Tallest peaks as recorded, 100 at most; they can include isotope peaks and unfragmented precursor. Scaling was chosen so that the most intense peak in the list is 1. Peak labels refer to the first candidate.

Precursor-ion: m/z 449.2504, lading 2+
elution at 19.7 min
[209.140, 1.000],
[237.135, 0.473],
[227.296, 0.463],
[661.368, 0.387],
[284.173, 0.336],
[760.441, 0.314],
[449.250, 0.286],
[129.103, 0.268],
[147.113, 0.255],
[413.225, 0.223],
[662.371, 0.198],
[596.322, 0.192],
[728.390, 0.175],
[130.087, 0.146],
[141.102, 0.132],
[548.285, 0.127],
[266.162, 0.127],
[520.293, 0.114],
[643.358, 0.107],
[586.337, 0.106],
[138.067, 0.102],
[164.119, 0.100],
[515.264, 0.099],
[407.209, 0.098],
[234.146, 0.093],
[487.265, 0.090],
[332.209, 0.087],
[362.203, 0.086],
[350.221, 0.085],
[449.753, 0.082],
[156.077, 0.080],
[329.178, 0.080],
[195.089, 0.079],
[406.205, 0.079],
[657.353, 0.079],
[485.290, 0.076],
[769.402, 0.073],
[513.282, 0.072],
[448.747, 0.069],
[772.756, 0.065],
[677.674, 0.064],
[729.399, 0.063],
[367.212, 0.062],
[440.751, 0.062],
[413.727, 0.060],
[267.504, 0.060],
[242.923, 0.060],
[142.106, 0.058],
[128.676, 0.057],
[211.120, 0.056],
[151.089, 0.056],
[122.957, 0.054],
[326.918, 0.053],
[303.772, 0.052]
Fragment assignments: 147.11 -> y1 +K; 284.17 -> y2 +H; 548.29 -> y4 +YT; 661.37 -> y5 +L; 760.44 -> y6 +V; 237.14 -> b2 +HV; 350.22 -> b3 +L; 513.28 -> b4 +Y; 129.10 -> y1-18; 130.09 -> y1-17; 266.16 -> y2-18; 367.21 -> y3-18; 643.36 -> y5-18; 332.21 -> b3-18; 596.32 -> b5-18; 209.14 -> a2; 485.29 -> a4; 449.25 -> precursor^2; 515.26 -> internal LYTH; 449.75 -> precursor^2 M+1; 662.37 -> y5 M+1
Sequence: HVLYTHK, probability 99%
Calculated mass: 896.4868 Da
Intensity explained: 60%
Bonds covered: 6 of 6
Precursor neutral mass: 896.486 Da

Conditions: The sample under study is from Arabidopsis thaliana. Recorded for this sample: strain: Col-0; material: seedlings, 7-day-old; extract: streptavidin pull-down of biotinylated proteins, on-bead trypsin digest. Peptides were produced with trypsin as the protease. Instrument and fragmentation method: Orbitrap Exploris 480, HCD.